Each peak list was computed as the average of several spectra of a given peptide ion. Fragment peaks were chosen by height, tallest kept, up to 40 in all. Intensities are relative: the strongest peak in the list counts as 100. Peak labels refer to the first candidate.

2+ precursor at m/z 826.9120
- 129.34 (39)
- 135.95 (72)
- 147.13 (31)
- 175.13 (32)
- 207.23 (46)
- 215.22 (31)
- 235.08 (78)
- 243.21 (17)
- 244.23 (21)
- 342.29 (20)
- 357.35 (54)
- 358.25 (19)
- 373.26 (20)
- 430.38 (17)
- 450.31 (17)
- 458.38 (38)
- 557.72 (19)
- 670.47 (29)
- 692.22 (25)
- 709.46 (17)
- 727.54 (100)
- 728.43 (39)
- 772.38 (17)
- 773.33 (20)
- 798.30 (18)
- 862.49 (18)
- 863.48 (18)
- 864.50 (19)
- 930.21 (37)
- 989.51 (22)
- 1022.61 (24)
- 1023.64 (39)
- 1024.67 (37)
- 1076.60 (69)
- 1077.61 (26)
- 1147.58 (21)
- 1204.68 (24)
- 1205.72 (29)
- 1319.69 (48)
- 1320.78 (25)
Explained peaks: y1 at 147.13 | y3 at 357.35 | y4 at 458.38 | y6 at 670.47 | y7 at 727.54 | y9 at 989.51 | y10 at 1076.60 | y11 at 1147.58 | y12 at 1204.68 | y13 at 1319.69 | b2 at 235.08 | y2-17 at 243.21 | y7-18 at 709.46 | a2 at 207.23 | y3+i at 358.25 | y7+i at 728.43 | y10+i at 1077.61 | y13+i at 1320.78
Sequence: YAVN[+0.9840]GASYVGPDTPLK
Probability correct: 99%
Elemental formula: C75H113N17O25
Explained intensity: 54%
Cleavages seen: 11 of 15
Order not shown by the fragments: Y1-A2, Y8-V9, P11-D12, P14-L15

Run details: The sample under study is from Zea mays. Precursors were fragmented using HCD. Fragment masses are of low resolution, good to about 0.5 m/z.